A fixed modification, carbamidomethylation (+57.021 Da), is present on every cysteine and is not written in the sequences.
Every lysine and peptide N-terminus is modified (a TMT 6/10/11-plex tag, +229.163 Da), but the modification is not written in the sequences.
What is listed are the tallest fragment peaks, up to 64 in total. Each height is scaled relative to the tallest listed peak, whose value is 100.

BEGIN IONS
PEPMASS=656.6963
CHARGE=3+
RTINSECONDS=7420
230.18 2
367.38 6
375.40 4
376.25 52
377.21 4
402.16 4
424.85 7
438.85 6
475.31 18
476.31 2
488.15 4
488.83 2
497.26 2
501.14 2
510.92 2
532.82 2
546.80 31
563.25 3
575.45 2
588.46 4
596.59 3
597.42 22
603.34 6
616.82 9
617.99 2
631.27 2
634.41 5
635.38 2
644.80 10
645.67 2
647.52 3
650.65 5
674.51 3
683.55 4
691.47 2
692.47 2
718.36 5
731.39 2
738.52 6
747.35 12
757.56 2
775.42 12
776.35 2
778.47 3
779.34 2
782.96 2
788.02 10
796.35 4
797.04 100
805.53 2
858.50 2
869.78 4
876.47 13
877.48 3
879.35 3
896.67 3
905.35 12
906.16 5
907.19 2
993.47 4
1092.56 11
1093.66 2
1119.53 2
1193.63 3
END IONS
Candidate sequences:
1. YGIAGSTNVTGDQVK 99%
PTMs: only the fixed ones | Elemental formula: C80[13C]8H144N20[15N]2O28 | Theoretical neutral mass: 1967.0730 Da | Precursor error: -3.0 ppm | Explained intensity: 77% | Bond coverage: 11 of 14 | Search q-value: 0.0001 | Source protein: Fructose-1,6-bisphosphatase 1 (Fbp1, P19112) | Organism: Rattus norvegicus | Observed mass: 1967.067 Da
Peak labels: 797.04 [b14++], 376.25 [y1], 546.80 [b9++], 597.42 [b10++], 475.31 [y2], 876.47 [y6], 747.35 [b13++], 775.42 [y5], 1092.56 [b9], 788.02 [b14-H2O++], 616.82 [b11-H2O++], 438.85 [y6++], 603.34 [y3], 738.52 [b13-H2O++], 634.41 [b4], 718.36 [y4], 588.46 [b10-H2O++], 993.47 [b8], 683.55 [b12++], 377.21 [y1 M+1], 563.25 [b3], 879.35 [b7], 1193.63 [b10], 778.47 [b6], 877.48 [y6 M+1], 635.38 [b4 M+1], 1093.66 [b9 M+1], 476.31 [y2 M+1], 776.35 [y5 M+1], 779.34 [b6 M+1]

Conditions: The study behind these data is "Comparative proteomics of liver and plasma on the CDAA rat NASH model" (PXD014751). Biological source: Rattus norvegicus. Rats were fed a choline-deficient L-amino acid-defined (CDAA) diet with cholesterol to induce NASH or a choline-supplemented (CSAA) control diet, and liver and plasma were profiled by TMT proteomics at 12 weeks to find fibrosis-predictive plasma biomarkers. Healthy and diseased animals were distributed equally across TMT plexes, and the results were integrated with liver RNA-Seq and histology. Experimental condition: strain: Han Wistar (RjHan:WI); time: 12 weeks on diet; diet: CDAA and CSAA animals mixed in one TMT plex. Digestion was done with trypsin. Run on Orbitrap Fusion Lumos, fragmented with CID. Fragment masses are of low resolution, good to about 0.5 m/z.